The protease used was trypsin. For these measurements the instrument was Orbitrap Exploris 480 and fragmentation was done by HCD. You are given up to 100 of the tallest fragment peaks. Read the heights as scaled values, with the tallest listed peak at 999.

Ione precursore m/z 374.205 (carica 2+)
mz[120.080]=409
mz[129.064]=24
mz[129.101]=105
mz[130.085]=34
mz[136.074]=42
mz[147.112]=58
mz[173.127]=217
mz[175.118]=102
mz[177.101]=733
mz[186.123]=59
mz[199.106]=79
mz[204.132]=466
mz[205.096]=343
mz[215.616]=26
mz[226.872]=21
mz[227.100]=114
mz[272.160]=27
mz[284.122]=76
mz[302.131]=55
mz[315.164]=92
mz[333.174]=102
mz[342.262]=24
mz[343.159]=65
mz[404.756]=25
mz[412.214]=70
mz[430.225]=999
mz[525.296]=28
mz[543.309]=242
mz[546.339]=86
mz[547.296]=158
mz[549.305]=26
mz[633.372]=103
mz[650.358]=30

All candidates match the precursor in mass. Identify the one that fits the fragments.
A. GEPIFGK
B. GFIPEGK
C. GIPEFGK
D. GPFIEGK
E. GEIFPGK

B: GFIPEGK. Tally of matched b and y ions: 3 for A, 8 for B, 2 for C, 3 for D and 2 for E.

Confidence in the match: 99%
Ions assigned:
imm. F: 120.080
y1-H2O: 129.101
y1-NH3: 130.085
y1: 147.112
a2: 177.101
y2-H2O: 186.123
int. PE-CO: 199.106
y2: 204.132
b2: 205.096
y4²⁺: 215.616
int. PE: 227.100
y5²⁺: 272.160
int. PEG: 284.122
y3-H2O: 315.164
y3: 333.174
y4-H2O: 412.214
y4: 430.225
y5-H2O: 525.296
y5: 543.309